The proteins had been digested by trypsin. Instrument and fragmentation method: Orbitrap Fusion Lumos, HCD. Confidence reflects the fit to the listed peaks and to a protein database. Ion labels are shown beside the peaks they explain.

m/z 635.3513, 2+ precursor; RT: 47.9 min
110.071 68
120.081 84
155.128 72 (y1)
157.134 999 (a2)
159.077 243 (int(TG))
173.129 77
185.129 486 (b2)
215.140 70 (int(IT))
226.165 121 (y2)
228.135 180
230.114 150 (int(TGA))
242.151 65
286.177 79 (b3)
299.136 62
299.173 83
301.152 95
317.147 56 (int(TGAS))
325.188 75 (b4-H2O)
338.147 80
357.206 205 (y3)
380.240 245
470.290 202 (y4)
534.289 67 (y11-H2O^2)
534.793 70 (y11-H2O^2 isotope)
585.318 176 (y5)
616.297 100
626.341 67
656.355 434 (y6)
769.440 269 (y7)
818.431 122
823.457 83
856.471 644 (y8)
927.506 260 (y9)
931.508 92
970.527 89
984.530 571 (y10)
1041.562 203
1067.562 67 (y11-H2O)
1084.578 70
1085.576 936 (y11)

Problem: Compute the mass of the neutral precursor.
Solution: M = (m/z − 1.00728) × 2 = 1268.688 Da.

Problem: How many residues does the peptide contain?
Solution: Length: 13 residues.

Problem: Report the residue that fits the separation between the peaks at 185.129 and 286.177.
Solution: The residue mass of threonine (T) is 101.048, which matches the gap of 101.048.

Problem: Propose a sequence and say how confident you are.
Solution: AITGASLADIMAK[+8.0142]
Assignment confidence: firm, 99%

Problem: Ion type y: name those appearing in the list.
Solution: y1, y2, y3, y4, y5, y6, y7, y8, y9, y10 and y11.